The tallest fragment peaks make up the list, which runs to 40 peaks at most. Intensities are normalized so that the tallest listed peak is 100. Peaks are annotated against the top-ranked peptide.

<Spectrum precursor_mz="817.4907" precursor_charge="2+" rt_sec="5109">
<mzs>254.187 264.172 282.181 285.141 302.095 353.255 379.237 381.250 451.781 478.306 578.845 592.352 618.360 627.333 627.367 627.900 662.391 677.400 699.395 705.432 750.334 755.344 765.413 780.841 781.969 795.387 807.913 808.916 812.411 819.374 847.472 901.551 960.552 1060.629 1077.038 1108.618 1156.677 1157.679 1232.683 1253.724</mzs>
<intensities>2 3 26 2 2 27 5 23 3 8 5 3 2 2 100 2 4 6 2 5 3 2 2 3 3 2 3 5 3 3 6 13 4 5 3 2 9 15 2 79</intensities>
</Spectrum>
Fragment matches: y5+ 592.352 | y6+ 705.432 | y8+ 901.551 | y11++ 578.845 | y12+ 1253.724 | y12++ 627.367 | y15++ 781.969 | b3+ 282.181 | b4+ 381.250 | b5+ 478.306 | b12+ 1156.677 | y12-H2O++ 618.360 | b3-H2O+ 264.172 | a3+ 254.187 | a4+ 353.255
Best candidate: APLVPPGTPVINALFK - very high, 99%
PTMs: none
Calculated mass: 1632.9603 Da
Stretches of unproven order: P2-L3, P6-T8, P9-V10, A13-K16

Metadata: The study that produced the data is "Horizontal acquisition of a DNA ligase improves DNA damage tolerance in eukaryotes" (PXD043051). The sample analysed here came from Adineta vaga. enzyme=trypsin. Source instrument: timsTOF Pro.